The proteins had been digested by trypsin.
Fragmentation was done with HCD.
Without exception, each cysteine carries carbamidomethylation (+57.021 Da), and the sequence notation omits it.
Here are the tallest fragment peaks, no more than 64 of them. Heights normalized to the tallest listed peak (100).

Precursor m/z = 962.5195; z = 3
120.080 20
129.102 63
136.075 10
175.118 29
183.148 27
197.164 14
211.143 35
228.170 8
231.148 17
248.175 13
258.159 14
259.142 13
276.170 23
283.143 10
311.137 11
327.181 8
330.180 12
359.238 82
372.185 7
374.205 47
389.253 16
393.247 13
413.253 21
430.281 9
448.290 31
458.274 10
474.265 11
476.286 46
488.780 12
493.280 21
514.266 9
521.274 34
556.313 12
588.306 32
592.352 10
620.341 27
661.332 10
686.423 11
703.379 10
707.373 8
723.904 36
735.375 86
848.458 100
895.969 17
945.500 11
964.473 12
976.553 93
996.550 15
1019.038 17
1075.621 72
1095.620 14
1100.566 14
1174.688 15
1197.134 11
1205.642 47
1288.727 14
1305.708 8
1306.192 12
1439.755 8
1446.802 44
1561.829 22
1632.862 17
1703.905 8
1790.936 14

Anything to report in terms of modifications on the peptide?
No modification to report.

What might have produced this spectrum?
KFSLPLYFVSAADGTNVVKLFNDAIR 99%

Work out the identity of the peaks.
* 175.118 = y1
* 359.238 = y3
* 474.265 = y4
* 588.306 = y5
* 735.375 = y6
* 848.458 = y7
* 976.553 = y8
* 488.780 = y8++
* 1075.621 = y9
* 1174.688 = y10
* 1288.727 = y11
* 1446.802 = y13
* 723.904 = y13++
* 1561.829 = y14
* 1632.862 = y15
* 1703.905 = y16
* 1790.936 = y17
* 895.969 = y17++
* 945.500 = y18++
* 1019.038 = y19++
* 1100.566 = y20++
* 1205.642 = y22++
* 276.170 = b2
* 476.286 = b4
* 686.423 = b6
* 996.550 = b8
* 1095.620 = b9
* 1439.755 = b13
* 1197.134 = y22-NH3++
* 258.159 = b2-H2O
* 259.142 = b2-NH3
* 458.274 = b4-H2O
* 556.313 = b5-NH3
* 248.175 = a2
* 448.290 = a4
* 183.148 = LP-CO internal
* 211.143 = LP internal
* 228.170 = VK internal
* 283.143 = YF-CO internal
* 311.137 = YF internal
* 372.185 = GTNV internal
* 374.205 = PLY internal
* 389.253 = KLF internal
* 521.274 = PLYF internal
* 620.341 = PLYFV internal
* 707.373 = PLYFVS internal
* 120.080 = immonium F
* 136.075 = immonium Y